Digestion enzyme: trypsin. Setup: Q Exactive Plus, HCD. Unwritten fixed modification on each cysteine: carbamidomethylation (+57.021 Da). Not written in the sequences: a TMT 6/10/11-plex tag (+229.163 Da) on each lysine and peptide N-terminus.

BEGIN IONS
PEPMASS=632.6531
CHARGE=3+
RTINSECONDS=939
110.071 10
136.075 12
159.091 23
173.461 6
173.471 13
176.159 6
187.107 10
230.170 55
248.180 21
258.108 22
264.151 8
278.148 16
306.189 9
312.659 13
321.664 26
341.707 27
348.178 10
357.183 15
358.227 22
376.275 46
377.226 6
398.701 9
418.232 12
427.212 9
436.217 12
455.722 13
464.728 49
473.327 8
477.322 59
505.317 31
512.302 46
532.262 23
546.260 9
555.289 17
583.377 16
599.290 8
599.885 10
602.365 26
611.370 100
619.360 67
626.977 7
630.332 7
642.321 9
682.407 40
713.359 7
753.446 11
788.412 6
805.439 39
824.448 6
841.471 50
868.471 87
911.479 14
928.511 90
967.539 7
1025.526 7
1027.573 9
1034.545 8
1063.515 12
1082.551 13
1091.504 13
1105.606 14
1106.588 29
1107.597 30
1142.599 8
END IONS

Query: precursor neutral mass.
1894.937 Da = 3 × (m/z − 1.00728).

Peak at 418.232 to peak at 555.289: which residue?
Peak-to-peak difference 137.057; matches histidine (H), residue mass 137.059.

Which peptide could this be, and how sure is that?
GMHSATGGYWNEK
Estimated probability: 0.99

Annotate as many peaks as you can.
y3: 619.360
cleaved tag: 230.170
b8²⁺: 464.728
y1: 376.275
y4: 805.439
y2: 505.317
b4²⁺: 321.664
immonium W: 159.091
b3: 555.289
b3²⁺: 278.148
b5²⁺: 357.183
b9: 1091.504
b8-H2O²⁺: 455.722
b4-H2O²⁺: 312.659
y7: 1082.551
a9: 1063.515
immonium Y: 136.075
b7²⁺: 436.217
b2: 418.232
immonium H: 110.071
b5-H2O²⁺: 348.178
b4: 642.321
b7-H2O²⁺: 427.212
b9²⁺: 546.260
b6-H2O²⁺: 398.701
b5: 713.359
y6: 1025.526
p-NH3³⁺: 626.977
y4-NH3: 788.412

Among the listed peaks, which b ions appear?
b2, b3, b4, b5, b7, b8 and b9.

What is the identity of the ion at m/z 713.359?
Peak at m/z 713.359, assigned b5: the first 5 residues (GMHSA), charge 1+.